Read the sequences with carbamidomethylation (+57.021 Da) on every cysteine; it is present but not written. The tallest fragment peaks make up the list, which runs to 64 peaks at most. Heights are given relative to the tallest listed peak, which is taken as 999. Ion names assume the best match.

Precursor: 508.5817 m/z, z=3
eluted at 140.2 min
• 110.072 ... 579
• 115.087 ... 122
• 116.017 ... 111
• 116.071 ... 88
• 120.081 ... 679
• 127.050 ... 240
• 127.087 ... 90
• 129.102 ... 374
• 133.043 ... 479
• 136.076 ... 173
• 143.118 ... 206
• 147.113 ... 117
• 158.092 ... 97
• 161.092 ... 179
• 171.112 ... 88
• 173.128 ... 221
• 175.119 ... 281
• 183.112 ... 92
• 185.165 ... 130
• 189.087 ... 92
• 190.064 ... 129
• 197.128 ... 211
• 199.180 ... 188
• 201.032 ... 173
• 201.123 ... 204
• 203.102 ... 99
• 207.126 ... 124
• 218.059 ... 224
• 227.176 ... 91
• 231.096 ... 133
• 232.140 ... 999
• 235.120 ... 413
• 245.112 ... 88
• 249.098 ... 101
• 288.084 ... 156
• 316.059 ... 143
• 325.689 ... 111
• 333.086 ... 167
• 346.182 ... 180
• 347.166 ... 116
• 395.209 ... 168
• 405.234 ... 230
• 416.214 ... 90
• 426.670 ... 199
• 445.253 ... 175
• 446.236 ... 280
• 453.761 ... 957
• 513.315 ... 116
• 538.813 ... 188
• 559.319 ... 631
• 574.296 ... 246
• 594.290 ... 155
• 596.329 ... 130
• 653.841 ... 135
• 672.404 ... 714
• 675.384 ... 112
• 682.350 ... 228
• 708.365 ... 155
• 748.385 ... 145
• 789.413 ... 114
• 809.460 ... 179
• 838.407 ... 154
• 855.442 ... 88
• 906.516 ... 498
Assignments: 175.12: y1+ +R, 232.14: y2+ +G, 347.17: y3+ +D, 446.24: y4+ +V, 559.32: y5+ +I, 672.40: y6+ +L, 809.46: y7+ +H, 405.23: y7++, 906.52: y8+ +P, 453.76: y8++, 538.81: y10++ +GL, 596.33: y11++ +D, 653.84: y12++ +D, 682.35: y13++ +G, 218.06: b2+ +CG, 333.09: b3+ +D, 426.67: b8++, 158.09: y1-NH3+, 133.04: a1+, 190.06: a2+, 143.12: internal-GL-CO, 171.11: internal-GL, 199.18: internal-LI-CO, 227.18: internal-LI, 235.12: internal-PH, 288.08: internal-GDD, 675.38: internal-PHLIVD, 110.07: H immonium
Candidates, best first:
* CGDDGLPHLIVDGR 99%
Chemical formula: C63H102N20O22S; Theoretical neutral mass: 1522.7198 Da; Precursor error: +2.3 ppm; Matched intensity: 60%; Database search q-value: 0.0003; Neutral mass: 1522.723 Da; Order not fixed by the main ion series: G5-L6

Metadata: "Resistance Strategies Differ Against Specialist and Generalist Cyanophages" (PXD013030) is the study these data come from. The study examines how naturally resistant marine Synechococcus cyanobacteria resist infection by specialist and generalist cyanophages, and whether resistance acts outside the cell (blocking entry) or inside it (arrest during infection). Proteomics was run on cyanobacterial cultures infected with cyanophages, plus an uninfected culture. The sample: organism: Synechococcus; treatment: cyanophage infection. The proteins had been digested by trypsin. Instrument: Q Exactive, HCD.